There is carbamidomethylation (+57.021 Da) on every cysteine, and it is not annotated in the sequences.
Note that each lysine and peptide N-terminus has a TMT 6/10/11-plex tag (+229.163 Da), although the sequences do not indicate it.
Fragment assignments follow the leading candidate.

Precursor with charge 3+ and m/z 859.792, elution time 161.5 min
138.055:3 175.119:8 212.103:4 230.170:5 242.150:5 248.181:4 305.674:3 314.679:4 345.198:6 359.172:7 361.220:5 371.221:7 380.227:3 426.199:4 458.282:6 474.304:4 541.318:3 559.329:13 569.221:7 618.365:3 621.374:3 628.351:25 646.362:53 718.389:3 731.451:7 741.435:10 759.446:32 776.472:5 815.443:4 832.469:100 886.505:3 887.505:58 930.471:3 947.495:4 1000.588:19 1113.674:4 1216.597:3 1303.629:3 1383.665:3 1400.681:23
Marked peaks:
832.469	y7
887.505	b6
646.362	b4
759.446	b5
628.351	b4-18
1400.681	y13-64
1000.588	b7
559.329	b3
741.435	b5-18
175.119	y1
731.451	a5
359.172	PNF internal
458.282	b2
345.198	b1
230.170	whole tag
242.150	IQ internal
361.220	y3
1113.674	b8
815.443	y7-17
212.103	PN internal
947.495	y8
474.304	y4
1303.629	y12-64
618.365	a4
1216.597	y11-64
621.374	y5
541.318	b3-18
930.471	y8-17
718.389	y6-17
ID: DLTSIQLLPSGEM(ox)DPNFISVR (0.90)
Modified residues: oxidation on M13; Formula: C110[13C]4H186N27[15N]O37S; Intensity explained: 90%; Backbone bonds with an ion: 14 of 20; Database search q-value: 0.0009; Source protein: Rab3 GTPase-activating protein non-catalytic subunit (RAB3GAP2, Q9H2M9); Position in protein: 1193-1213; Taxon: Homo sapiens; Precursor neutral mass: 2576.354 Da; Stretches of unproven order: P9-M13, P15-N16, S19-V20

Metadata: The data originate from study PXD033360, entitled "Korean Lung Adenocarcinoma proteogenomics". The biological material was derived from Homo sapiens. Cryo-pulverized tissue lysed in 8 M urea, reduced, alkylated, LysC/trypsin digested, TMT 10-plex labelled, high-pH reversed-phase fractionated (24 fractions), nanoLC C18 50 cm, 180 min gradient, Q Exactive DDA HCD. The sample: material: lung tissue; clinical group: never-smoker lung adenocarcinoma without EGFR or ALK alteration; extract: tryptic peptides, high-pH reversed-phase fraction, global proteome; fraction: 7. Proteins were cut into peptides with trypsin. Instrument: Q Exactive, HCD.